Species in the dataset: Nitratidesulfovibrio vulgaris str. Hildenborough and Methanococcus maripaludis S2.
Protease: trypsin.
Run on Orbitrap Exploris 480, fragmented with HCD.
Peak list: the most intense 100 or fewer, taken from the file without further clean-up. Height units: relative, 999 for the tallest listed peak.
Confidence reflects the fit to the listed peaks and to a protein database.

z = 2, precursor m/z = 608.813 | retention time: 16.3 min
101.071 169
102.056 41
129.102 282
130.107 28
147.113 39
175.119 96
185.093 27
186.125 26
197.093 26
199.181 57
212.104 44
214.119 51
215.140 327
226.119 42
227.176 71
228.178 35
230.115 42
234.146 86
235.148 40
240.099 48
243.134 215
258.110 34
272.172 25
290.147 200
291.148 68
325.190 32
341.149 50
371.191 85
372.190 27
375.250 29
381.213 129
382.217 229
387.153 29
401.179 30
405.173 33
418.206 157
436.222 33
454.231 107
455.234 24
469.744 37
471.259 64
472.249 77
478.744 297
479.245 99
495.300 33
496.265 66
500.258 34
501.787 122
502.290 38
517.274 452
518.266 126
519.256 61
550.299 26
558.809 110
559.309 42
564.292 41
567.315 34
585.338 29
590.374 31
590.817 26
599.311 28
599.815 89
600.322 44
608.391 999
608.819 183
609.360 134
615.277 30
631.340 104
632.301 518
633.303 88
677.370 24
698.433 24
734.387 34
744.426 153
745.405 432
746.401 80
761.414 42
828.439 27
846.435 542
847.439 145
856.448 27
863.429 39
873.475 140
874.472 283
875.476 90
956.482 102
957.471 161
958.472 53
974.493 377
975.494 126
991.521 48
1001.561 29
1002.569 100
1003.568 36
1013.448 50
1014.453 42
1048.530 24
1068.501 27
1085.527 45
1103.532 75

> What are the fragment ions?
y(3) 418.206, y(4) 517.274, y(5) 632.301, y(7) 846.435, y(8) 974.493, y(9) 1103.532, b(2) 243.134, b(3) 371.191, y(3)-NH3 401.179, y(5)-NH3 615.277, y(8)-H2O 956.482, y(8)-NH3 957.471, y(8)-H2O++ 478.744, y(9)-H2O 1085.527, b(4)-H2O 454.231, b(5)-H2O 567.315, a(2) 215.140, int(QT-H2O) 212.104, int(QT) 230.115, int(EQ-H2O) 240.099, int(EQ) 258.110, immonium Q 101.071, immonium E 102.056, b(4)-H2O iso1 455.234, y(8)-H2O++ iso1 479.245, y(5) iso1 633.303, y(7) iso1 847.439, y(8)-NH3 iso1 958.472, y(8) iso1 975.494

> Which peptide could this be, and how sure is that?
LEQTIDVRNE, 0.99

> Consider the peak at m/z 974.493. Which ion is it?
The peak at m/z 974.493 is the ion y(8), which here means the last 8 residues (QTIDVRNE), charge 1+.

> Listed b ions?
b2 and b3.